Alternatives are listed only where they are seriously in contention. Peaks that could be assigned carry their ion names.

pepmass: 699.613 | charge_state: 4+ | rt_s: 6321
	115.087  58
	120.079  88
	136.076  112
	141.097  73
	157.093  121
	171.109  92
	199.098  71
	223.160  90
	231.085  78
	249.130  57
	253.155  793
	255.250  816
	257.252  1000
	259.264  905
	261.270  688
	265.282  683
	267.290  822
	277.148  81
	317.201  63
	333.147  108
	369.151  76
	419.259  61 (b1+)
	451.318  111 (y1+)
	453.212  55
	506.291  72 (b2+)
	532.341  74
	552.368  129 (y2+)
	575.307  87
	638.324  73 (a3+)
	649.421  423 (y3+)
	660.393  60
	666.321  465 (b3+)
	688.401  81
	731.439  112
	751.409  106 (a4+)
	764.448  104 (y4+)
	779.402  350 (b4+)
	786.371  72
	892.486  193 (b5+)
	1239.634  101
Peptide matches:
  (tmtpro)-NSC(cam)ILPEGTNSSPQEIDPTK(tmtpro) | 90%
Elemental formula: C106[13C]14H197N27[15N]4O42S
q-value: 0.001
Residues the ladder does not order: P6-I16

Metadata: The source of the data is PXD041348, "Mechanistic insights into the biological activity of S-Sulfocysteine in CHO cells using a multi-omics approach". The sample analysed here came from Cricetulus griseus. Experimental condition: run type: fraction series; strain: CHO-K1 GS; material: cells; extract: tryptic peptides, high pH reversed-phase fraction; fraction: fraction 2. Digest: trypsin. Instrument of acquisition: timsTOF Pro.